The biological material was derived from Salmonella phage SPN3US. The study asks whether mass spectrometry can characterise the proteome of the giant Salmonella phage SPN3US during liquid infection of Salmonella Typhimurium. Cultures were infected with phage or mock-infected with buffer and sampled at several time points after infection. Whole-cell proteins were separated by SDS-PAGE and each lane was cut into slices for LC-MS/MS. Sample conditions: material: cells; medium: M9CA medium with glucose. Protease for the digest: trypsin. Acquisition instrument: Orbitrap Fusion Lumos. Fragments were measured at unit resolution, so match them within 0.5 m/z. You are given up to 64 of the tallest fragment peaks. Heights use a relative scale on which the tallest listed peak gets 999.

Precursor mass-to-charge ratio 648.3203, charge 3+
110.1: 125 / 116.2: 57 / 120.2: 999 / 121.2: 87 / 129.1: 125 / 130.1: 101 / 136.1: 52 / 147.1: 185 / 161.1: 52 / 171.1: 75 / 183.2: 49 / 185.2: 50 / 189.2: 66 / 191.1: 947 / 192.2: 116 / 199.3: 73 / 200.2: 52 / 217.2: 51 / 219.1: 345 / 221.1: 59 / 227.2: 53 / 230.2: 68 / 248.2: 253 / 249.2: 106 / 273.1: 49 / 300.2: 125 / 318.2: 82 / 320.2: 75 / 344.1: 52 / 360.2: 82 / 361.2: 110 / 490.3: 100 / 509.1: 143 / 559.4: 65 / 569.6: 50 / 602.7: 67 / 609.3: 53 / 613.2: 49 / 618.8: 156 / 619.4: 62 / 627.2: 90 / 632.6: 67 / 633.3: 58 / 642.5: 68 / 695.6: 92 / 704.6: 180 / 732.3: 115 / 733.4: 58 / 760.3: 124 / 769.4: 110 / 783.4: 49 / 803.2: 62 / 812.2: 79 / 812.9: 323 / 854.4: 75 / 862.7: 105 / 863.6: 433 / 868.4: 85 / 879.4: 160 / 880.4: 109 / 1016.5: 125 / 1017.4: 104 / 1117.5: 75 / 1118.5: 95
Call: AFTSEE(me)FTHFLEELTK
Estimated confidence: more likely than not
Lower-ranked matches: AFTSE(me)EFTHFLEELTK [less likely]
Fragment ions (top candidate): 110.1 (Imm-H), 120.2 (Imm-F), 129.1 (y1-18), 147.1 (y1), 191.1 (a2), 219.1 (b2), 230.2 (y2-18), 248.2 (y2), 320.2 (b3), 344.1 (y3-17), 361.2 (y3), 490.3 (y4), 509.1 (y8^2), 559.4 (y9^2), 619.4 (y5), 633.3 (y10^2), 704.6 (y11^2), 732.3 (y6), 733.4 (y6 iso1), 769.4 (y12^2), 812.9 (y13^2), 862.7 (y14^2), 879.4 (y7), 880.4 (y7 iso1), 1016.5 (y8), 1117.5 (y9)